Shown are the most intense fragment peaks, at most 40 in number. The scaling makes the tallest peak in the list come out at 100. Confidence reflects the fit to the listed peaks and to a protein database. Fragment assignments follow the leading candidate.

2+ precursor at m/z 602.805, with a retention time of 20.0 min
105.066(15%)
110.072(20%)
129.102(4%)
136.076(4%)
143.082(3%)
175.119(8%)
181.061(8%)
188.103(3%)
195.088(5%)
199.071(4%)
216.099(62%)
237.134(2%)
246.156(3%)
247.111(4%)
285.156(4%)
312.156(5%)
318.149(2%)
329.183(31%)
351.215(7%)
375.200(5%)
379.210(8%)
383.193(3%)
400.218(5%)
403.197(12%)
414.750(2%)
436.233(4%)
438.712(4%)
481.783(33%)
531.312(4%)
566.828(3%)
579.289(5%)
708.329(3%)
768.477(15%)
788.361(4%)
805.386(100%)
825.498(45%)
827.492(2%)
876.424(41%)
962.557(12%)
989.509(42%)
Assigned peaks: 175.119 y1, 579.289 y4, 708.329 y5, 805.386 y6, 403.197 y6^2+, 876.424 y7, 438.712 y7^2+, 989.509 y8, 216.099 b2, 329.183 b3, 400.218 b4, 788.361 y6-NH3, 199.071 b2-NH3, 312.156 b3-NH3, 383.193 b4-NH3, 188.103 a2
Top candidate: SQLAPEQFER (very strong)
Explained intensity: 61% | Protein match: Peptidyl-prolyl cis-trans isomerase domain protein (DVU_1901, Q72AT9) | Residues: 148-157 | Taxon: Nitratidesulfovibrio vulgaris | Residues whose order the peaks leave open: S1-Q2, Q7-E9

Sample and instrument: The study covers Nitratidesulfovibrio vulgaris str. Hildenborough and Methanococcus maripaludis S2. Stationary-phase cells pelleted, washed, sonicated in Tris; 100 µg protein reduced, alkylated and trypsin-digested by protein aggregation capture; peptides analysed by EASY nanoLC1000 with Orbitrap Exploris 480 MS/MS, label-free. The sample: material: whole cells; medium: CCMA medium, anaerobic, 37 °C; time: stationary phase. Cleaved with trypsin. The instrument was Orbitrap Exploris 480, and the fragmentation method was HCD.